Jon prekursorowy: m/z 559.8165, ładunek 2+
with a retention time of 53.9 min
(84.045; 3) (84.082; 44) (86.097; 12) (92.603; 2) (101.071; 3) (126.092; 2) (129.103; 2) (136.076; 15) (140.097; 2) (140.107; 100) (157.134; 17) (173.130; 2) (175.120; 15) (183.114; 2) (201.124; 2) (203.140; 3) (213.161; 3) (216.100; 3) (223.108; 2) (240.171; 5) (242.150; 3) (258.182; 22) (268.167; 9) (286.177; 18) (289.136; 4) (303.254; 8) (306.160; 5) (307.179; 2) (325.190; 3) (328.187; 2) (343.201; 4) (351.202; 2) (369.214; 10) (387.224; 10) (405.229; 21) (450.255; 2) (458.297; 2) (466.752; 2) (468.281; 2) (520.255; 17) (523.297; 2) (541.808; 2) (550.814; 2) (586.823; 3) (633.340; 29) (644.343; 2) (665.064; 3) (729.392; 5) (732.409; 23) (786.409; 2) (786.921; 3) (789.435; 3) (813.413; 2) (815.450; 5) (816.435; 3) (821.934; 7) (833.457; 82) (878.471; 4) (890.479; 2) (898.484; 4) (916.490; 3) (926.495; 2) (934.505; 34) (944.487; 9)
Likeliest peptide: K[+56.0262]TTVLDVMR
Posterior probability: 0.90
Lower-ranked matches: none close
Mass error: +1.7 ppm
Backbone bonds with an ion: 8 of 8
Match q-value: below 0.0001
Order taken from the database: none
Peak labels: 86.10 immonium L/I; 157.13 a1; 173.13 internal TV-CO; 175.12 y1; 183.11 internal TV-H2O; 201.12 internal TV; 213.16 internal VL; 258.18 a2; 268.17 b2-H2O; 286.18 b2; 289.14 y2-NH3; 306.16 y2; 328.19 internal VLD; 369.21 b3-H2O; 387.22 b3; 405.23 y3; 468.28 b4-H2O; 520.26 y4; 550.81 prec-H2O++; 633.34 y5; 732.41 y6; 815.45 y7-H2O; 816.44 y7-NH3; 833.46 y7; 916.49 y8-H2O; 926.50 b8-H2O; 934.51 y8

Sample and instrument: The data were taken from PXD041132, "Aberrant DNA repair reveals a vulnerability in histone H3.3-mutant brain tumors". The biological material was derived from Homo sapiens. Conditions of this sample: strain: U2OS; material: cells (histone gel bands from total extract). The sample was digested using trypsin. Spectra were acquired by HCD fragmentation; the instrument was Q Exactive HF.